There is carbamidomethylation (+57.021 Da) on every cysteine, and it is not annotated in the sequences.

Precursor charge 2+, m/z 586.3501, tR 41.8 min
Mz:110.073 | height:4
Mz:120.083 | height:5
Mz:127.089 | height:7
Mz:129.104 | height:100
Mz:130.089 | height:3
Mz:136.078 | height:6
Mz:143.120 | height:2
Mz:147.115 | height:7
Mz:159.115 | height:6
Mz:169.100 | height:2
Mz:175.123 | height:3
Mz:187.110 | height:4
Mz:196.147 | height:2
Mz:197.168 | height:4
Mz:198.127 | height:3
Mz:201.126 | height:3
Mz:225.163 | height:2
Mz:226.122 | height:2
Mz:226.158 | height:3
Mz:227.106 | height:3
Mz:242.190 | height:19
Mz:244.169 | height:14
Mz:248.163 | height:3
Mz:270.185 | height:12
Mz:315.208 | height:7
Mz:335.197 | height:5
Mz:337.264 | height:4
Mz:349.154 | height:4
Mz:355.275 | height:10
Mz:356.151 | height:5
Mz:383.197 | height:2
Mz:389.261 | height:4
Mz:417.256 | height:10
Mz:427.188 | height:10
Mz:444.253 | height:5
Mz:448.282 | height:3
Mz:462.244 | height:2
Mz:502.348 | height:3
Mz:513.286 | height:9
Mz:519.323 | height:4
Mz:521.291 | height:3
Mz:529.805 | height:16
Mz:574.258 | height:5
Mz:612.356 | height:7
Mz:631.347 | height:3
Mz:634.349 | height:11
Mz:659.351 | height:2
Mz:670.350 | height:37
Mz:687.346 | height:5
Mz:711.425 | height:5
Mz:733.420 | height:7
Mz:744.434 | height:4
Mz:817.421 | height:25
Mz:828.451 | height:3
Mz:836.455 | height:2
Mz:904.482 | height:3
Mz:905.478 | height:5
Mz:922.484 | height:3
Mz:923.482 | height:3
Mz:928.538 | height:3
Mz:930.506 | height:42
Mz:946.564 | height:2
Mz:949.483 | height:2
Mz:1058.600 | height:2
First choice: IKLFPEEAPK
Confidence: confident
Chemical formula: C56H90N12O15
Calculated monoisotopic mass: 1170.6649 Da
Protein: Peptidyl-prolyl cis-trans isomerase (BTBSAS_220004, A0A1D2LSK3)
Position in protein: 28-37
Protein's organism: Brochothrix thermosphacta
Residues whose order the peaks leave open: P5-E6
Identified fragments:
Mz:110.073 | height:4 | ann:?
Mz:120.083 | height:5 | ann:Imm-F
Mz:127.089 | height:7 | ann:?
Mz:129.104 | height:100 | ann:y1-H2O+
Mz:130.089 | height:3 | ann:y1-NH3+
Mz:136.078 | height:6 | ann:?
Mz:143.120 | height:2 | ann:?
Mz:147.115 | height:7 | ann:y1+
Mz:159.115 | height:6 | ann:?
Mz:169.100 | height:2 | ann:int AP
Mz:175.123 | height:3 | ann:?
Mz:187.110 | height:4 | ann:?
Mz:196.147 | height:2 | ann:?
Mz:197.168 | height:4 | ann:?
Mz:198.127 | height:3 | ann:?
Mz:201.126 | height:3 | ann:?
Mz:225.163 | height:2 | ann:b2-NH3+
Mz:226.122 | height:2 | ann:?
Mz:226.158 | height:3 | ann:y2-H2O+
Mz:227.106 | height:3 | ann:int PE
Mz:242.190 | height:19 | ann:b2+
Mz:244.169 | height:14 | ann:y2+
Mz:248.163 | height:3 | ann:?
Mz:270.185 | height:12 | ann:?
Mz:315.208 | height:7 | ann:y3+
Mz:335.197 | height:5 | ann:?
Mz:337.264 | height:4 | ann:b3-H2O+
Mz:349.154 | height:4 | ann:?
Mz:355.275 | height:10 | ann:b3+
Mz:356.151 | height:5 | ann:int PEE
Mz:383.197 | height:2 | ann:?
Mz:389.261 | height:4 | ann:int KLF
Mz:417.256 | height:10 | ann:?
Mz:427.188 | height:10 | ann:int PEEA
Mz:444.253 | height:5 | ann:y4+
Mz:448.282 | height:3 | ann:?
Mz:462.244 | height:2 | ann:?
Mz:502.348 | height:3 | ann:b4+
Mz:513.286 | height:9 | ann:?
Mz:519.323 | height:4 | ann:?
Mz:521.291 | height:3 | ann:y9-NH3++
Mz:529.805 | height:16 | ann:y9++
Mz:574.258 | height:5 | ann:?
Mz:612.356 | height:7 | ann:?
Mz:631.347 | height:3 | ann:?
Mz:634.349 | height:11 | ann:?
Mz:659.351 | height:2 | ann:?
Mz:670.350 | height:37 | ann:y6+
Mz:687.346 | height:5 | ann:?
Mz:711.425 | height:5 | ann:b6-NH3+
Mz:733.420 | height:7 | ann:?
Mz:744.434 | height:4 | ann:?
Mz:817.421 | height:25 | ann:y7+
Mz:828.451 | height:3 | ann:?
Mz:836.455 | height:2 | ann:?
Mz:904.482 | height:3 | ann:?
Mz:905.478 | height:5 | ann:?
Mz:922.484 | height:3 | ann:?
Mz:923.482 | height:3 | ann:?
Mz:928.538 | height:3 | ann:?
Mz:930.506 | height:42 | ann:y8+
Mz:946.564 | height:2 | ann:?
Mz:949.483 | height:2 | ann:?
Mz:1058.600 | height:2 | ann:y9+

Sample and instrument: Enzyme used for proteolysis: trypsin. Fragmentation: HCD; instrument: Q Exactive HF-X.